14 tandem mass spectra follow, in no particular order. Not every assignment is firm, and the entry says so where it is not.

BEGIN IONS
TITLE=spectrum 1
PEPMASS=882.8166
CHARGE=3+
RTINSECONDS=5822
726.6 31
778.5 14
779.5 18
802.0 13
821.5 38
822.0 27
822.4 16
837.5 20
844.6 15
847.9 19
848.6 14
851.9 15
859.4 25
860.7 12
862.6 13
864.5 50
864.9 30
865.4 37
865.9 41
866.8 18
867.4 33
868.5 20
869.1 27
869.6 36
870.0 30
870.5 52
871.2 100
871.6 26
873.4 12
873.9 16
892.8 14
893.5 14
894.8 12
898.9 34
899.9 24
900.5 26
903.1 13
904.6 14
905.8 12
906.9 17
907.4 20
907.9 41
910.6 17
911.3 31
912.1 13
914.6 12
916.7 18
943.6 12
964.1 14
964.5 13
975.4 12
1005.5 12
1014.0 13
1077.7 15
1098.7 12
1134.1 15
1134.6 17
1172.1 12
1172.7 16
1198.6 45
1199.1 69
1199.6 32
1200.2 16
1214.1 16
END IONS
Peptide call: HIEIQVLGDK(+304.21)HGNALWLNER (prob. 50%)
Explained peaks:
- y11(2+), 821.5
- b13(2+) or b8-NH3, 873.4
- y13(2+), 907.9
- y14(2+), 964.1
- b9, 1005.5
- y16(2+), 1077.7
- y17(2+), 1134.1
- b18(2+), 1172.1
- y18(2+), 1199.1

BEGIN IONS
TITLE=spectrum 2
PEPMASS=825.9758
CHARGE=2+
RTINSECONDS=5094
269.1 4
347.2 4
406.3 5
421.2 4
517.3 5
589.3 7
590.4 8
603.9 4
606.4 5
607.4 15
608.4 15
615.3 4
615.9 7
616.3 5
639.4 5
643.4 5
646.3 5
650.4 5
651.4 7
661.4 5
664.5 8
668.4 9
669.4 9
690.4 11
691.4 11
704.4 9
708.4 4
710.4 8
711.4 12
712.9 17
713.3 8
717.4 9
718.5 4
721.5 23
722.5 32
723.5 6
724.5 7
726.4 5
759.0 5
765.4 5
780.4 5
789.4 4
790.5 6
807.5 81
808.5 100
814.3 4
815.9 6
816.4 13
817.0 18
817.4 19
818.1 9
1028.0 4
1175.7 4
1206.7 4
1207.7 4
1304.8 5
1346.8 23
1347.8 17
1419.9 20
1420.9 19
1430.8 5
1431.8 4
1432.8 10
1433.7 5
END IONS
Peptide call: LIFAGK(+304.21)QLEDGR (prob. 90%)
Chemical formula: C67[13C]7H123N20[15N]O21
Stretches of unproven order: G5-K6, G11-R12
Explained peaks:
- y3, 347.2
- y5, 589.3
- y8(2+), 603.9
- y9(2+), 639.4
- y10(2+), 712.9
- y6, 717.4
- y6 13C, 718.5
- precursor-H2O(2+), 817.0
- b8, 1175.7
- y8, 1206.7
- y8 13C, 1207.7
- b9, 1304.8
- b10, 1419.9
- b10 13C, 1420.9

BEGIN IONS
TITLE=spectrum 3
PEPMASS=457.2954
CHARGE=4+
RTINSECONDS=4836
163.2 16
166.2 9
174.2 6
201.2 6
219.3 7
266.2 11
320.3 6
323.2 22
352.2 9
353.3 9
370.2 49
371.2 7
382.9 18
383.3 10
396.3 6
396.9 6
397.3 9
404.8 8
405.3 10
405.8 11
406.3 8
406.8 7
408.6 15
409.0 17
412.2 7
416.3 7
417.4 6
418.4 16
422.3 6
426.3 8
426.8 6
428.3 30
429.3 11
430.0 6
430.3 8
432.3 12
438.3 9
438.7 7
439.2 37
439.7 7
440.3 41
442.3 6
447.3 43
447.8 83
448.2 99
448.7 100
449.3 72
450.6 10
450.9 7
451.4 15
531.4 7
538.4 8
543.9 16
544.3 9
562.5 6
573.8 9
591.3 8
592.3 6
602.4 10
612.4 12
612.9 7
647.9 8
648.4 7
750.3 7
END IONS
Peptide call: (+304.21)-LLAHVRPPVSK(+304.21) with an M+1 precursor (prob. 80%)
Explained peaks:
- b4(2+), 370.2
- b8(3+), 397.3
- y8(3+), 409.0
- y5(2+), 416.3
- b1, 418.4
- y1, 451.4
- b2, 531.4
- y2, 538.4
- y7(2+), 543.9
- b3, 602.4
- y8(2+), 612.4

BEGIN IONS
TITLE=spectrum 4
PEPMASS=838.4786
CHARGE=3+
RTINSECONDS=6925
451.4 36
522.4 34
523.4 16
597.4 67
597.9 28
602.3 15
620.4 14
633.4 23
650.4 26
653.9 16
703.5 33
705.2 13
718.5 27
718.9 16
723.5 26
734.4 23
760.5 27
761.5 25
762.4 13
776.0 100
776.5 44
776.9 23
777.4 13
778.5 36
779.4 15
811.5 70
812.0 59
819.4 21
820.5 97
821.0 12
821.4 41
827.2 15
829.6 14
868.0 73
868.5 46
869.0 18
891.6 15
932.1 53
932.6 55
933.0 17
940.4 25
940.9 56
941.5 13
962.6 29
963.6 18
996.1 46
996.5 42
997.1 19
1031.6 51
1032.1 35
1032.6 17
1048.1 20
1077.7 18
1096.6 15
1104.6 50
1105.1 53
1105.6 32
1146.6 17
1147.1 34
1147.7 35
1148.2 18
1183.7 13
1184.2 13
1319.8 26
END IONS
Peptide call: (+304.21)-NK(+304.21)LNDLEDALQQAK(+304.21) with an M+1 precursor (prob. 45%); or (+304.21)-NK(+304.21)LN(+0.98)DLEDALQQAK(+304.21) (prob. 25%); or (+304.21)-N(+0.98)K(+304.21)LNDLEDALQQAK(+304.21) (prob. 15%)
Source protein: Keratin, type II cytoskeletal 1 (KRT1, P04264)
Location: 442-455
Explained peaks, assuming the first:
- y1, 451.4
- y2, 522.4
- y2 13C, 523.4
- b5(2+), 597.4
- y3-NH3, 633.4
- y3, 650.4
- b6(2+), 653.9
- y4-H2O, 760.5
- b8(2+), 776.0
- y4, 778.5
- y4 13C, 779.4
- b9(2+), 811.5
- b10(2+), 868.0
- y5, 891.6
- b11(2+), 932.1
- y6, 962.6
- y6 13C, 963.6
- b12(2+), 996.1
- b13(2+), 1031.6
- y13(2+), 1048.1
- y7, 1077.7
- y9, 1319.8

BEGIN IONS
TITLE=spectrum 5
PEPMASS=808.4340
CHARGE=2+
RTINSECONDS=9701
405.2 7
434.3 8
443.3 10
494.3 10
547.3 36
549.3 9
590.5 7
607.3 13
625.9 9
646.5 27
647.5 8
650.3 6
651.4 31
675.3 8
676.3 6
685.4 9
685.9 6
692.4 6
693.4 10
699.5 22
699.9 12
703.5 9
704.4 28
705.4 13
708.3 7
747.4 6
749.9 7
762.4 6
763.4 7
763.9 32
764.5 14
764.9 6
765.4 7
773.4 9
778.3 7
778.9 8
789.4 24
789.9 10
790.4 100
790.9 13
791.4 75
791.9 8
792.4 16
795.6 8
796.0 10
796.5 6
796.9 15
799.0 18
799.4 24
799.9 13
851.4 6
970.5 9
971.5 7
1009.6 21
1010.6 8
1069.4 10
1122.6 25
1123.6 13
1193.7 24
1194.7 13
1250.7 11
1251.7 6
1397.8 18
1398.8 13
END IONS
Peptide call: (+304.21)-EIVTN(+0.98)FLAGFEA (prob. 95%)
Chemical formula: C68[13C]7H114N15[15N]O23
Source protein: ATP synthase F(1) complex subunit alpha, mitochondrial (ATP5F1A, P25705)
Location: 542-553
Stretches of unproven order: N5-F6, E11-A12
Explained peaks:
- y4-H2O, 405.2
- b1, 434.3
- y5, 494.3
- b2, 547.3
- y6, 607.3
- b3, 646.5
- b3 13C, 647.5
- b4, 747.4
- precursor-H2O(2+), 799.4
- y8-H2O, 851.4
- y9, 970.5
- b6, 1009.6
- b6 13C, 1010.6
- y10, 1069.4
- b7, 1122.6
- b7 13C, 1123.6
- b8, 1193.7
- b8 13C, 1194.7
- b9, 1250.7
- b9 13C, 1251.7
- b10, 1397.8
- b10 13C, 1398.8

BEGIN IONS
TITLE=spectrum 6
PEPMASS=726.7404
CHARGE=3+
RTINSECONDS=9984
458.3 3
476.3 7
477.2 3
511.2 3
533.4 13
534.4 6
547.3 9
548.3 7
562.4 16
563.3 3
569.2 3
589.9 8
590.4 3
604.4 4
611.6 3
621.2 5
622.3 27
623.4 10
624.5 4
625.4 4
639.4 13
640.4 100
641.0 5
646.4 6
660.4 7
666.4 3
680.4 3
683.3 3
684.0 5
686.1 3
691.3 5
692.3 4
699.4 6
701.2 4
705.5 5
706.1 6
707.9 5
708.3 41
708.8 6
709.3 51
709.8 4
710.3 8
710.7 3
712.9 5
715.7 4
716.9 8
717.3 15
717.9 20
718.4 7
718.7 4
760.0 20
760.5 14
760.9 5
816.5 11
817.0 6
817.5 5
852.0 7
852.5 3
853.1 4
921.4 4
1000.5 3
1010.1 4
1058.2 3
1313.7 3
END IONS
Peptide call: (+304.21)-FSPLTTNLINLLAEN(+0.98)GR (prob. 75%)
Explained peaks:
- y4-H2O, 458.3
- y4, 476.3
- y4 13C, 477.2
- b7(2+), 533.4
- y5, 547.3
- b8(2+), 589.9
- y6, 660.4
- b11(2+), 760.0
- b12(2+), 816.5
- y9, 1000.5

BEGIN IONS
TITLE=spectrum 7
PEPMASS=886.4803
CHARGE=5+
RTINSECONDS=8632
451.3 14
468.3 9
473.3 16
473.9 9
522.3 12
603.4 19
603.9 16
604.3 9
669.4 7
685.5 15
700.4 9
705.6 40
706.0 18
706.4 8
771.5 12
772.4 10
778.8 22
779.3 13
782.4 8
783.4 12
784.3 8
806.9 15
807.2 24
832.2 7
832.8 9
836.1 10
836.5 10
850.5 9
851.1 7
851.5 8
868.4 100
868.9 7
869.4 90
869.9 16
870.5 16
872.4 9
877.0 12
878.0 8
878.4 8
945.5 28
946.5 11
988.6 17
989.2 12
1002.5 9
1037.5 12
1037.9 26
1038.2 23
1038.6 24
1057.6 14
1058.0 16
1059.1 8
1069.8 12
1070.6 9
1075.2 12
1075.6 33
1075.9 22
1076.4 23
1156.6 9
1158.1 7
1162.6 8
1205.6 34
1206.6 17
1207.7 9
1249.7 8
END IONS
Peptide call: (+304.21)-YPSYGLNYYQQK(+304.21)PVALINNQFLPYPYYAK(+304.21) (prob. 90%)
Chemical formula: C192[13C]21H311N46[15N]3O53
Source protein: Kappa-casein (CSN3, P02668)
Location: 56-84
Stretches of unproven order: P2-G5, L6-K12, P13-L22, P23-Y24, P25-Y26
Explained peaks:
- y1, 451.3
- b1, 468.3
- y5(2+), 473.3
- y2, 522.3
- y7(2+), 603.4
- y3, 685.5
- b5, 872.4
- y5, 945.5
- y5 13C, 946.5
- b12(2+), 1057.6
- y17(2+), 1158.1
- y7, 1205.6
- y7 13C, 1206.6

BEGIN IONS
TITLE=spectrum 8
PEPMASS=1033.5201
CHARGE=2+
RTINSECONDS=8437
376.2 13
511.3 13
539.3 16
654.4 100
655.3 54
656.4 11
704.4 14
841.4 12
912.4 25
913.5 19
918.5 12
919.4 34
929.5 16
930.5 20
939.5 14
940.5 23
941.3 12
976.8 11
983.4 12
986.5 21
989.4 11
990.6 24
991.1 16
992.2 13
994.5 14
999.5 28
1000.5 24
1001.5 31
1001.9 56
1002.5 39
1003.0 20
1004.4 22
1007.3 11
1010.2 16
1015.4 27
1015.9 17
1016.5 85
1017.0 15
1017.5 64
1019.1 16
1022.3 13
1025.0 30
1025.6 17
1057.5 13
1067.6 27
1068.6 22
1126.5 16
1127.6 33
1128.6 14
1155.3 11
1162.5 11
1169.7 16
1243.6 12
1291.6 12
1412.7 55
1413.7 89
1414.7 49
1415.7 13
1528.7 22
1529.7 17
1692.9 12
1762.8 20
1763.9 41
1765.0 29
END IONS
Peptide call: (+304.21)-AYN(+0.98)MVDIIHSVVDER (prob. 95%)
Chemical formula: C83[13C]7H144N23[15N]O29S
Source protein: Propionyl-CoA carboxylase beta chain, mitochondrial (PCCB, P05166)
Location: 313-327
Stretches of unproven order: M4-D6, S10-D13, E14-R15
Explained peaks:
- b1, 376.2
- a2, 511.3
- b2, 539.3
- b3, 654.4
- b3 13C, 655.3
- y6, 704.4
- y7, 841.4
- b6, 999.5
- y9, 1067.6
- y9 13C, 1068.6
- y12, 1412.7
- b13, 1762.8

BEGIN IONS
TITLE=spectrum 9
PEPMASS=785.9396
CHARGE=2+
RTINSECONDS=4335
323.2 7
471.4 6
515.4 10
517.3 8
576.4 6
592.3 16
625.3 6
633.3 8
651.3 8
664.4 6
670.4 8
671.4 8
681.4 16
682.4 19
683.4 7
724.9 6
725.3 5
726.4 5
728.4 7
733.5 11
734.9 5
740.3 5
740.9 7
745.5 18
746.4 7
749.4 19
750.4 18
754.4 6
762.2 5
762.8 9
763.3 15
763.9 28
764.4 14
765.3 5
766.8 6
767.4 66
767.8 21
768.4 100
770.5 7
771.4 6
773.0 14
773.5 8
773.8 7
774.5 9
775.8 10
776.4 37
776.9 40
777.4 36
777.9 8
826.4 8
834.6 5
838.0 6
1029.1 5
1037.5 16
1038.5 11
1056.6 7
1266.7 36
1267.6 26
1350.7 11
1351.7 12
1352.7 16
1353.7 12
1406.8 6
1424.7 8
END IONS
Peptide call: TK(+304.21)YETELNLR (prob. 45%)
Explained peaks:
- y4, 515.4
- b2-NH3, 517.3
- y6-NH3, 728.4
- y6, 745.5
- y6 13C, 746.4
- precursor-H2O(2+), 776.9
- b4, 826.4
- y8, 1037.5
- b6, 1056.6
- b8-NH3, 1266.7
- b8-NH3 13C, 1267.6

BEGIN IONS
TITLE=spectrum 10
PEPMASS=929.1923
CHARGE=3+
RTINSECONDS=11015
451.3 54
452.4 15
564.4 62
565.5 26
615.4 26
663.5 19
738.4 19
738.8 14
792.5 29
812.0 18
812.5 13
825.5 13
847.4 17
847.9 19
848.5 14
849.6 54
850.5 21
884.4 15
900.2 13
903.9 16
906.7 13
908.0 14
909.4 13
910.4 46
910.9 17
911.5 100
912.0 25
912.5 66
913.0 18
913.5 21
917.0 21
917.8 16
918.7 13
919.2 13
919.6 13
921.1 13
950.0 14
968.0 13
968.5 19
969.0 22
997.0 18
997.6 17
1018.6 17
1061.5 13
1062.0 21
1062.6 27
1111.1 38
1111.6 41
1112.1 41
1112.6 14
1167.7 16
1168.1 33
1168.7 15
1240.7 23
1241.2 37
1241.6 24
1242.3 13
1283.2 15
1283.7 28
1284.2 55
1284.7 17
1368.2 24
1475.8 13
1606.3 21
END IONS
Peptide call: (+304.21)-ESGDVLLSGAEIFAELGEVIK(+304.21) with an M+1 precursor (prob. 90%)
Chemical formula: C111[13C]14H206N28[15N]2O40
Source protein: Ketimine reductase mu-crystallin (CRYM, Q14894)
Location: 257-277
Stretches of unproven order: E1-L7, S8-I12, F13-A14
Explained peaks:
- y1, 451.3
- y1 13C, 452.4
- y2, 564.4
- y2 13C, 565.5
- y3, 663.5
- b12(2+), 738.4
- y4, 792.5
- y12(2+) or b13(2+), 812.0
- b14(2+), 847.9
- y5, 849.6
- y5 13C, 850.5
- b15(2+), 912.0
- b16(2+), 969.0
- b17(2+) or y16(2+), 997.0
- b7, 1018.6
- b18(2+), 1061.5
- b19(2+), 1111.6
- b20(2+), 1168.1
- b12, 1475.8

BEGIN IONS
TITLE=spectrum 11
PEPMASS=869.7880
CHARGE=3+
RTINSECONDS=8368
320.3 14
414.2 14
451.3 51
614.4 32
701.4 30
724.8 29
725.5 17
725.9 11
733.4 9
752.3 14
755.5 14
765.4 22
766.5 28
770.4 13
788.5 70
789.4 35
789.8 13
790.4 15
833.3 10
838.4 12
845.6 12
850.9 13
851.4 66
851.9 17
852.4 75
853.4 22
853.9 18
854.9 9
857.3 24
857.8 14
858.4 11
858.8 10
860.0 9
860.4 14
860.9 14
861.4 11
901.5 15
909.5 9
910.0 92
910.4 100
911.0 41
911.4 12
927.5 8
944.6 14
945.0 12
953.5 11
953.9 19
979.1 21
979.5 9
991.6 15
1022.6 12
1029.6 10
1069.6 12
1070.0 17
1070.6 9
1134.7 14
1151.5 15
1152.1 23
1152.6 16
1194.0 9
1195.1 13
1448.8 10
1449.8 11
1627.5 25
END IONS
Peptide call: (+304.21)-ELTTEIDNN(+0.98)IEQISSYK(+304.21) with an M+1 precursor (prob. 70%); or (+304.21)-ELTTEIDN(+0.98)N(+0.98)IEQISSYK(+304.21) (prob. 15%)
Source protein: Keratin, type I cytoskeletal 10 (KRT10, P13645)
Location: 346-362
Explained peaks, assuming the first:
- y1, 451.3
- y2, 614.4
- y3, 701.4
- b10(2+), 724.8
- y4, 788.5
- b12(2+), 853.9
- b5-H2O, 860.4
- y5, 901.5
- b13(2+), 910.4
- b14-H2O(2+), 944.6
- b14(2+), 953.5
- b6, 991.6
- y6, 1029.6
- b16-H2O(2+), 1069.6
- b10, 1448.8
- b10 13C, 1449.8

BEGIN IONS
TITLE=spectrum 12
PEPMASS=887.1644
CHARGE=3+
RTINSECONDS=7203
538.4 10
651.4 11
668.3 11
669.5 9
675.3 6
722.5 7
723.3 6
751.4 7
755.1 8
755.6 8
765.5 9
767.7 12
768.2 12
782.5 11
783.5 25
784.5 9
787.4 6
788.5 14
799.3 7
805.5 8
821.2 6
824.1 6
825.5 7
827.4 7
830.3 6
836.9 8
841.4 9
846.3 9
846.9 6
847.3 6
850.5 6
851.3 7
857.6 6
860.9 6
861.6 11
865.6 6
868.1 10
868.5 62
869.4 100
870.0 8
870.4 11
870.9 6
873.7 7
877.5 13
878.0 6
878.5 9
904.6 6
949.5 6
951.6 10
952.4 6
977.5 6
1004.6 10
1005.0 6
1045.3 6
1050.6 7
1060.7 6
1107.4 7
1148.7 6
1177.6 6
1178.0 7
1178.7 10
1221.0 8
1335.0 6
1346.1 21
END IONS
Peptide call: (+304.21)-TSVNVVGDSFGAGIVYHLSK(+304.21) with an M+1 precursor (prob. 98%)
Chemical formula: C106[13C]14H192N30[15N]2O35
Source protein: Excitatory amino acid transporter 2 (SLC1A2, P43004)
Location: 479-498
Stretches of unproven order: T1-V5, G7-I14, S19-K20
Explained peaks:
- y2, 538.4
- y3, 651.4
- y4, 788.5
- b5, 805.5
- y14-H2O(2+) or y14-NH3(2+), 869.4
- y14(2+), 878.0
- b6, 904.6
- y5, 951.6
- y5 13C, 952.4
- b17(2+), 1004.6
- y6, 1050.6

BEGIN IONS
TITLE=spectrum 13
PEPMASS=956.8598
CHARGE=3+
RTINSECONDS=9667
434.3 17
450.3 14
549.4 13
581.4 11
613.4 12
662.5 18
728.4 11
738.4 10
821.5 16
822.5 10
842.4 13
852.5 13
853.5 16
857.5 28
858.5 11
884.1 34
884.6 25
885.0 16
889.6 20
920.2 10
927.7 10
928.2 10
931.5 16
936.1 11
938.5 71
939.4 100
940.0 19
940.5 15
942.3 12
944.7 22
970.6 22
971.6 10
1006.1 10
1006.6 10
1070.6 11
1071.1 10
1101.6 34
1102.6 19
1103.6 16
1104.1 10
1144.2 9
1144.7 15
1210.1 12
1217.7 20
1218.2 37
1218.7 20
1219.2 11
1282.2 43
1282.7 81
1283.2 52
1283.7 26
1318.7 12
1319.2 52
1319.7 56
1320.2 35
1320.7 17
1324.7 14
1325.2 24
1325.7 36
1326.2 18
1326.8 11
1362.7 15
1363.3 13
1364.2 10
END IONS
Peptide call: (+304.21)-EFFEIMPNYAK(+304.21)NIIVGFAR with an M+1 precursor (prob. 80%); or (+304.21)-EFFEIMPN(+0.98)YAK(+304.21)NIIVGFAR (prob. 5%)
A deamidated peptide is hard to tell from a heavier isotope of the unmodified one.
Source protein: Propionyl-CoA carboxylase beta chain, mitochondrial (PCCB, P05166)
Location: 328-346
Explained peaks, assuming the first:
- b1, 434.3
- y4, 450.3
- y5, 549.4
- b2, 581.4
- y6, 662.5
- b3, 728.4
- b9(2+), 738.4
- b4, 857.5
- b4 13C, 858.5
- y13(2+), 884.1
- y8, 889.6
- b5, 970.6
- b5 13C, 971.6
- y15(2+), 1006.1
- b6, 1101.6
- b6 13C, 1102.6
- y17(2+), 1144.2
- y18(2+), 1217.7

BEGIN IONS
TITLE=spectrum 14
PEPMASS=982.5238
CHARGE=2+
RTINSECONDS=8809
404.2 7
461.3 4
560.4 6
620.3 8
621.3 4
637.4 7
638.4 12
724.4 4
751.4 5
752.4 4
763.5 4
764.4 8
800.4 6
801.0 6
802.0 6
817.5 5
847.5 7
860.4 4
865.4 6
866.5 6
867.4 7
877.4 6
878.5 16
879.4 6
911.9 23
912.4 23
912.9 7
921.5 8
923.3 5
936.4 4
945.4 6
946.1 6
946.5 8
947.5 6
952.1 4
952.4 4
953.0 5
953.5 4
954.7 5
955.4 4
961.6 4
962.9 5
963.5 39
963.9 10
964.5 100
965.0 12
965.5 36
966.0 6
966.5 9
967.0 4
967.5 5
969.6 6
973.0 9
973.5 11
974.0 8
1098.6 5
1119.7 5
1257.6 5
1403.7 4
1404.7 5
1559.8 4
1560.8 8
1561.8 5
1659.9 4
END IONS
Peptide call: (+304.21)-VGVFYVENPFFGQR with an M+1 precursor (prob. 70%)
Explained peaks:
- b1, 404.2
- b2, 461.3
- b3, 560.4
- y5-NH3, 637.4
- y6, 751.4
- y7, 865.4
- b6, 969.6
- precursor-H2O(2+), 973.0
- b7, 1098.6
- y11, 1403.7
- y13, 1559.8

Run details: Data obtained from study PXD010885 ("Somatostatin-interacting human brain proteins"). The sample under study is from Homo sapiens. Streptavidin bead capture with biotinylated SST baits, acidic elution, TCEP reduction, 4-vinylpyridine alkylation, trypsin digestion, iTRAQ 8-plex labelling, pooled; C18 or high pH fractionation; nanoLC C18 on Orbitrap Fusion, SPS-MS3 (CID MS2, HCD MS3). Sample conditions: material: brain frontal lobe extract; clinical group: non-dementia postmortem; extract: streptavidin affinity capture eluate with biotinylated somatostatin peptide baits; mixed baits: SST28, SST14, SST14Δ7–10 control. Cleaved with trypsin. MS instrument: Orbitrap Fusion ETD | fragmentation: CID. Fragment m/z values are accurate only to about 0.5.